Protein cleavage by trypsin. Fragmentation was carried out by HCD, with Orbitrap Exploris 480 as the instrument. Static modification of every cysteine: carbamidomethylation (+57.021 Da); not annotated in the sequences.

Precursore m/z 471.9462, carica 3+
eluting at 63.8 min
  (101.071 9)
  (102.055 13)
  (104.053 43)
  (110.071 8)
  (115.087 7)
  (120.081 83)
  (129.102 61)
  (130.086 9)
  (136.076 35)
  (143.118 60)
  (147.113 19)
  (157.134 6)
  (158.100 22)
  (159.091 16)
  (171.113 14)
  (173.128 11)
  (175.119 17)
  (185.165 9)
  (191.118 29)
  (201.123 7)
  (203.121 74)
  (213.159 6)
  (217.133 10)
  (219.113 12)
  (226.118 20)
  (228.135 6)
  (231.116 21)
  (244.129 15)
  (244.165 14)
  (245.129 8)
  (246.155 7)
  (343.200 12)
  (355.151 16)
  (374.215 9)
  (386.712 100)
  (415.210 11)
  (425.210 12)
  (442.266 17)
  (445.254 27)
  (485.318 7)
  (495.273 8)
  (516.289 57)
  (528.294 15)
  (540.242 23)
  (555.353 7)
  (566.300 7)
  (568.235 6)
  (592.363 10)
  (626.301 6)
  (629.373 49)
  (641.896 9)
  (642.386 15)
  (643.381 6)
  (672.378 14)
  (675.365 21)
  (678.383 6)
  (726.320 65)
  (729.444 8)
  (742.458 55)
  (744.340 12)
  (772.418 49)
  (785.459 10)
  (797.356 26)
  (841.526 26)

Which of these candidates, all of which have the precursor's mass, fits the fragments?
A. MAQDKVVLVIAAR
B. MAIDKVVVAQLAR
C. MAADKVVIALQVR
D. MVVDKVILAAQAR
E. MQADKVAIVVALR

MVVDKVILAAQAR, option D. Ion types: b and y; matched: 4 for A, 4 for B, 2 for C, 14 for D and 3 for E.

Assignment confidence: 0.99
Interpreted peaks:
mz,ion
175.119,y1
246.155,y2
374.215,y3
445.254,y4
516.289,y5
629.373,y6
742.458,y7
841.526,y8
485.318,y9 2+
592.363,y11 2+
641.896,y12 2+
231.116,b2
672.378,b6
785.459,b7
203.121,a2
343.200,internal-VDK
442.266,internal-VVDK
101.071,imm Q
104.053,imm M
Looks chimeric with: GLPFLHMK/2 at m/z 471.77, with y1 147.113, b2 171.113, y3 415.210, y4 528.294, y5 675.365, y6 772.418